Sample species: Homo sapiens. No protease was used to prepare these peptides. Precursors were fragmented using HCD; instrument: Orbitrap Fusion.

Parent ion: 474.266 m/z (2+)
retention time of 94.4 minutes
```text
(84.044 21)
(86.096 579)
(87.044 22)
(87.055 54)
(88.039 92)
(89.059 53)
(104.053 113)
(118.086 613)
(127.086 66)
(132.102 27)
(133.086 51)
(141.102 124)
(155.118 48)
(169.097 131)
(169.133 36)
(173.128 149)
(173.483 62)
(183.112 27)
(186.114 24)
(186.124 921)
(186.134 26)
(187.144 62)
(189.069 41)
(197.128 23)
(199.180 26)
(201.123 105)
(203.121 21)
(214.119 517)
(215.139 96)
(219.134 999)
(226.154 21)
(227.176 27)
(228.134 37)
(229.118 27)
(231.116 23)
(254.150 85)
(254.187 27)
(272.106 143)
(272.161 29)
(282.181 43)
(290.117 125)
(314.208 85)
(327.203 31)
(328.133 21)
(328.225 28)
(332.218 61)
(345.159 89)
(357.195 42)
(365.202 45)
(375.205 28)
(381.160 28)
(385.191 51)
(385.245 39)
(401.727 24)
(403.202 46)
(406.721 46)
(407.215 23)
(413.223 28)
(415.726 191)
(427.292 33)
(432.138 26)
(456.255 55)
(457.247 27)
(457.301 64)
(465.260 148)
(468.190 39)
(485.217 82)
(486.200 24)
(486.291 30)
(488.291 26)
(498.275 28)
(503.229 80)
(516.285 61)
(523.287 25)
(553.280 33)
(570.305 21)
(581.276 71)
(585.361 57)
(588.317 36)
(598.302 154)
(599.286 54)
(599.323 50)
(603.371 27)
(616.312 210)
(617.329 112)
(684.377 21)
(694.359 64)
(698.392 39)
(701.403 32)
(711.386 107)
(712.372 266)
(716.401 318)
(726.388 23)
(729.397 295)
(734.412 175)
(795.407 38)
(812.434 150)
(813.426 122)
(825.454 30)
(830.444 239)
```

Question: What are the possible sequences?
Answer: NVMGTLLTV, probability 99%

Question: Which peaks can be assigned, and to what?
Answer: 86.096 -> imm(L/I), 87.055 -> a1, 104.053 -> imm(M), 118.086 -> y1, 186.124 -> a2, 187.144 -> internal-TL-CO, 189.069 -> internal-MG, 197.128 -> internal-TL-H2O, 199.180 -> internal-LL-CO, 201.123 -> y2-H2O, 203.121 -> internal-VM-CO, 214.119 -> b2, 215.139 -> internal-TL, 219.134 -> y2, 227.176 -> internal-LL, 231.116 -> internal-VM, 254.150 -> internal-GTL-H2O, 272.106 -> internal-MGT-H2O, 272.161 -> internal-GTL, 290.117 -> internal-MGT, 314.208 -> y3-H2O, 328.133 -> b3-NH3, 328.225 -> internal-TLL, 332.218 -> y3, 345.159 -> b3, 385.245 -> internal-GTLL, 403.202 -> internal-MGTL, 427.292 -> y4-H2O, 465.260 -> parent-H2O++, 485.217 -> b5-H2O, 486.200 -> b5-NH3, 503.229 -> b5, 585.361 -> y6-H2O, 588.317 -> a6, 598.302 -> b6-H2O, 599.286 -> b6-NH3, 603.371 -> y6, 616.312 -> b6, 701.403 -> a7, 711.386 -> b7-H2O, 712.372 -> b7-NH3, 716.401 -> y7-H2O, 729.397 -> b7, 734.412 -> y7, 812.434 -> b8-H2O, 830.444 -> b8

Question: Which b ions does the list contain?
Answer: b2, b3, b5, b6, b7 and b8.

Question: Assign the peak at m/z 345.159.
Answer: Identity of m/z 345.159: b3 - the first 3 residues (NVM), charge 1+.